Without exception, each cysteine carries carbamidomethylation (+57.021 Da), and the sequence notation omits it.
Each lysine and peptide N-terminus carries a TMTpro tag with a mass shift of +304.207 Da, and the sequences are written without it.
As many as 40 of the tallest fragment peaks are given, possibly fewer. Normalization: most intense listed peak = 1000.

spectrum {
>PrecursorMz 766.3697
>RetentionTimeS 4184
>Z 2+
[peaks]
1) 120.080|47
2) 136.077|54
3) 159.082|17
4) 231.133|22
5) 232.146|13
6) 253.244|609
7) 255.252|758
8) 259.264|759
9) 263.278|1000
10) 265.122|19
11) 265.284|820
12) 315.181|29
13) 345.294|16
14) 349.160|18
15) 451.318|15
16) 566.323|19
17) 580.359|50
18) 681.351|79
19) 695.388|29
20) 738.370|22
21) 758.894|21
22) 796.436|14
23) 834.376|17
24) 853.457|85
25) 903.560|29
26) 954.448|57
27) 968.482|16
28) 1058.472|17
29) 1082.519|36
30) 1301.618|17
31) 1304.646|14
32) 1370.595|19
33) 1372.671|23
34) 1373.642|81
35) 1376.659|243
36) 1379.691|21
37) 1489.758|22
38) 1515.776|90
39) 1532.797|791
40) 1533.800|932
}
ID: TYEECALEGR (60%); else something unlisted (40%)
Observed mass: 1530.725 Da
Explained peaks: imm(Y) (136.08), y7 (834.38), b6 (1058.47)

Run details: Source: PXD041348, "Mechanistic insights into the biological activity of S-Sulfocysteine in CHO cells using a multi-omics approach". Organism: Cricetulus griseus. The sample: run type: fraction series; strain: CHO-K1 GS; material: cells; extract: tryptic peptides, high pH reversed-phase fraction; fraction: fraction 1. The sample was digested using trypsin. The measurements were made on timsTOF Pro.